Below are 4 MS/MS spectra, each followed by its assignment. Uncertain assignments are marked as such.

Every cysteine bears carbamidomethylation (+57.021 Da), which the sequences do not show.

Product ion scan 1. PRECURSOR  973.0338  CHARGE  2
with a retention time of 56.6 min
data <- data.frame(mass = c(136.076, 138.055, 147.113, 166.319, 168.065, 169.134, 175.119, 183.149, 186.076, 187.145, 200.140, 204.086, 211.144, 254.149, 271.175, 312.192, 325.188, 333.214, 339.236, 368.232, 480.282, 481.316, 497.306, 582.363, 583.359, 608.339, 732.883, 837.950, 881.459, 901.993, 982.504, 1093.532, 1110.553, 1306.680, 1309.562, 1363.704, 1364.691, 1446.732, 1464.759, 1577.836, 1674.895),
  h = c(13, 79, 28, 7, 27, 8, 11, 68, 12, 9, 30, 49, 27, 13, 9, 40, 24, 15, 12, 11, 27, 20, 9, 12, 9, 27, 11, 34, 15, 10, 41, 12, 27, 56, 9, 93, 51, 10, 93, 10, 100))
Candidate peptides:
- AAKPITGPVQTCIQFSVK	favoured, 75%
Explained peaks: y1 at 147.11; int. PI-CO at 183.15; int. AK at 200.14; int. PI at 211.14; b3-NH3 at 254.15; b3 at 271.18; int. PIT at 312.19; int. PVQ at 325.19; y3 at 333.21; b4 at 368.23; y4 at 480.28; b5 at 481.32; b6 at 582.36; y5 at 608.34; y13 2+ at 732.88; y15 2+ at 837.95; y7 at 881.46; y16 2+ at 901.99; y8 at 982.50; y9-NH3 at 1093.53; y9 at 1110.55; y11 at 1306.68; y12 at 1363.70; y13-H2O at 1446.73; y13 at 1464.76; y14 at 1577.84; y15 at 1674.90

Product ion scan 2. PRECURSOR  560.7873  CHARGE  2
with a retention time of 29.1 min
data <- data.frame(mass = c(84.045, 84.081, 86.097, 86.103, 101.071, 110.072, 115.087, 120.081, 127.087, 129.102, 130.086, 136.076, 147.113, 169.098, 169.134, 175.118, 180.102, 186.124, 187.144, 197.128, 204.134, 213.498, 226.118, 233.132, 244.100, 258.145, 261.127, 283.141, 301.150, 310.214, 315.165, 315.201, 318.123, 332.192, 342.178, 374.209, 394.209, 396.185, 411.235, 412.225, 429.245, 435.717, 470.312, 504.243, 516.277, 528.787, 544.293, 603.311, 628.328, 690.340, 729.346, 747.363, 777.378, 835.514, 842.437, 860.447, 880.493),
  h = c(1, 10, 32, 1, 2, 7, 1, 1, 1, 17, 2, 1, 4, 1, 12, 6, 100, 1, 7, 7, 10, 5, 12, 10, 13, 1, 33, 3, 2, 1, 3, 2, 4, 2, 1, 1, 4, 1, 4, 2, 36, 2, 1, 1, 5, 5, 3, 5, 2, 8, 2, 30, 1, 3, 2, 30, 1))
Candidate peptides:
- LM[+15.9949]LGSSSPQGK	favoured, 75%
Explained peaks: immonium Q-NH3 at 84.05; immonium K-NH3 at 84.08; immonium L/I at 86.10; immonium Q at 101.07; y1-H2O at 129.10; y1-NH3 at 130.09; y1 at 147.11; y2-H2O at 186.12; b2-CH4SO at 197.13; y2 at 204.13; int. PQ at 226.12; a2 at 233.13; int. LGS at 258.15; b2 at 261.13; int. PQG at 283.14; b3-CH4SO at 310.21; y3-NH3 at 315.17; y3 at 332.19; b3 at 374.21; y4-H2O at 411.24; y4 at 429.25; y10 2+ at 504.24; y5 at 516.28; p-CH4SO 2+ at 528.79; y6 at 603.31; b7-CH4SO at 628.33; y7 at 690.34; y8-H2O at 729.35; y8 at 747.36; y9-H2O at 842.44; y9 at 860.45

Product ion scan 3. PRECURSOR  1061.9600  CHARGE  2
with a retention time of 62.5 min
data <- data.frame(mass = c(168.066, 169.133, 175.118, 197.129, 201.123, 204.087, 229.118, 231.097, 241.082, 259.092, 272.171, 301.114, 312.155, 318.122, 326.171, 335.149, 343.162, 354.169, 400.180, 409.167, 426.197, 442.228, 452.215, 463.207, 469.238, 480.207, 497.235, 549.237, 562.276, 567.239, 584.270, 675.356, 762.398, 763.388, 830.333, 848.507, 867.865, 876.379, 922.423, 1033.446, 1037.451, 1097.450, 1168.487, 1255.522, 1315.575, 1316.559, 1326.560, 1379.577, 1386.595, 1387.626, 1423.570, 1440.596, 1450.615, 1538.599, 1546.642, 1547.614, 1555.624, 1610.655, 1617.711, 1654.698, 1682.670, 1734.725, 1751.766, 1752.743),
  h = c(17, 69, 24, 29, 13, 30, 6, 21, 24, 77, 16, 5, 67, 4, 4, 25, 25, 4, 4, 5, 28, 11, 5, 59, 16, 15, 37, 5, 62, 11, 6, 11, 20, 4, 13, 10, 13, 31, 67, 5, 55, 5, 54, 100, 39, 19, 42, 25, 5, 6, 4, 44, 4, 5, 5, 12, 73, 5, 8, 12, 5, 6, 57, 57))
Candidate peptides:
- EEIPVDNASMDCSIVQCR	favoured, 75%
Explained peaks: int. PV-CO at 169.13; y1 at 175.12; int. PV at 197.13; int. SI at 201.12; a2 at 231.10; b2-H2O at 241.08; b2 at 259.09; int. DNA at 301.11; int. PVD at 312.16; y2-NH3 at 318.12; y2 at 335.15; b3-H2O at 354.17; int. VDNA at 400.18; int. PVDN at 426.20; y3 at 463.21; int. PVDNA at 497.24; y4 at 562.28; int. PVDNAS at 584.27; y5 at 675.36; y6 at 762.40; y15-NH3 2+ at 867.87; y15 2+ at 876.38; y7 at 922.42; y8 at 1037.45; y9 at 1168.49; y10 at 1255.52; y11 at 1326.56; y12-NH3 at 1423.57; y12 at 1440.60; y13-NH3 at 1538.60; y13 at 1555.62; y14 at 1654.70; y15-NH3 at 1734.73

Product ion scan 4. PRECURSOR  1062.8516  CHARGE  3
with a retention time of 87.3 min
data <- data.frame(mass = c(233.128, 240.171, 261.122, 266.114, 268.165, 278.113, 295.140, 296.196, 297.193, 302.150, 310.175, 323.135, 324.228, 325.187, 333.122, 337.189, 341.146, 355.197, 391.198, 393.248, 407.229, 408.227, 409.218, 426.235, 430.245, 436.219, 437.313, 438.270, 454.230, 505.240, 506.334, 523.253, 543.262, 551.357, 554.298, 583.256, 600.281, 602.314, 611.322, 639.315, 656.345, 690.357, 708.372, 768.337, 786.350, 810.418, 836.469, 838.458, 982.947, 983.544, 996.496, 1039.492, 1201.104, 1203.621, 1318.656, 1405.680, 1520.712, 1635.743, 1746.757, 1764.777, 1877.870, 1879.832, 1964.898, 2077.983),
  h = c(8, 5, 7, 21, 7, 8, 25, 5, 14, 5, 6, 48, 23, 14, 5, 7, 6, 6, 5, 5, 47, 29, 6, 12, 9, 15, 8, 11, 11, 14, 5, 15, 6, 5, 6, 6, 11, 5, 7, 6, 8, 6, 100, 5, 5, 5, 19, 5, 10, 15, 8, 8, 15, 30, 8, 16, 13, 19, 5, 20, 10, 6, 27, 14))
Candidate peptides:
- EGPGLSMNPLLLSLEDDSDGYFKPGFPYK	favoured, 75%
Explained peaks: int. PY-CO at 233.13; int. PY at 261.12; b3-H2O at 266.11; int. PGL at 268.17; int. PGF at 302.15; y2 at 310.18; b4-H2O at 323.14; int. PLL at 324.23; int. NPL at 325.19; int. SMN at 333.12; b4 at 341.15; int. PGLS at 355.20; y3 at 407.23; a5 at 426.24; int. FKPG at 430.25; b5-H2O at 436.22; int. PLLL at 437.31; int. NPLL at 438.27; b5 at 454.23; b6-H2O at 523.25; y4 at 554.30; int. PGLSMN at 600.28; y10 2+ at 602.31; y5 at 611.32; y6 at 708.37; b8-H2O at 768.34; b8 at 786.35; y7 at 836.47; y17 2+ at 982.95; y8 at 983.54; y18 2+ at 1039.49; y21 2+ at 1201.10; y10 at 1203.62; y11 at 1318.66; y12 at 1405.68; y13 at 1520.71; y14 at 1635.74; y15-H2O at 1746.76; y15 at 1764.78; y16 at 1877.87; y17 at 1964.90; y18 at 2077.98

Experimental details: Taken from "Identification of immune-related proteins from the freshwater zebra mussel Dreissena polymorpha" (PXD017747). The origin of the sample is Dreissena polymorpha. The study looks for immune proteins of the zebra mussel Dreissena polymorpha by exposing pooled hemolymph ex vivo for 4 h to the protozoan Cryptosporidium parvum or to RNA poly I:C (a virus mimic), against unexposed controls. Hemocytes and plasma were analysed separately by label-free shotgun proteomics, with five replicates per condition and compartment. Proteins were proteolysed with trypsin. Analysis was carried out on Q Exactive HF.